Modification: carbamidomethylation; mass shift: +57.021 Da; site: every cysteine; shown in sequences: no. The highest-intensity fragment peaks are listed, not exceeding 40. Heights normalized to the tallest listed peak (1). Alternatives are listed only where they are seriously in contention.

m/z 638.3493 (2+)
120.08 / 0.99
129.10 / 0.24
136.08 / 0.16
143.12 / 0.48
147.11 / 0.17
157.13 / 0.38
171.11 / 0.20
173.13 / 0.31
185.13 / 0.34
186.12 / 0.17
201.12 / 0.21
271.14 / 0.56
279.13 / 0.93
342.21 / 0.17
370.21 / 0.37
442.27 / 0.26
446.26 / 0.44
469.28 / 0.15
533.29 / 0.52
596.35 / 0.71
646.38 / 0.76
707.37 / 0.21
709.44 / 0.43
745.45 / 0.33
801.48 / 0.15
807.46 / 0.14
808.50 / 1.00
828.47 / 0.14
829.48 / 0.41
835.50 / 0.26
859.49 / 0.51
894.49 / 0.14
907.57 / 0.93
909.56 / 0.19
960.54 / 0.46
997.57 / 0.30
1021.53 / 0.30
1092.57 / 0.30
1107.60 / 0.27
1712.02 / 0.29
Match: (+42.01)-STVYVLEPPTK
Assignment confidence: 50%
Could also be: RSTTVRQYHK (10%)
Different peptides fit this precursor.
Observed mass: 1274.684 Da
Marked peaks (top candidate): [(129.10, "y1-H2O"), (136.08, "immonium Y"), (147.11, "y1"), (442.27, "y4")]

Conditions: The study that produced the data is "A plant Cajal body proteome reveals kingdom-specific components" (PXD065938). Species: Nicotiana benthamiana. Recorded for this sample: material: leaf nuclear fractions and isolated Cajal bodies; extract: fluorescence-activated sorted nuclei and particles, crosslink reversed; method: label-free, Orbitrap Exploris 480, top20 HCD; pooled peak list. The protease used was trypsin. Peaks come from MaxQuant's processed lists, in which most multiply charged fragments are given as 1+.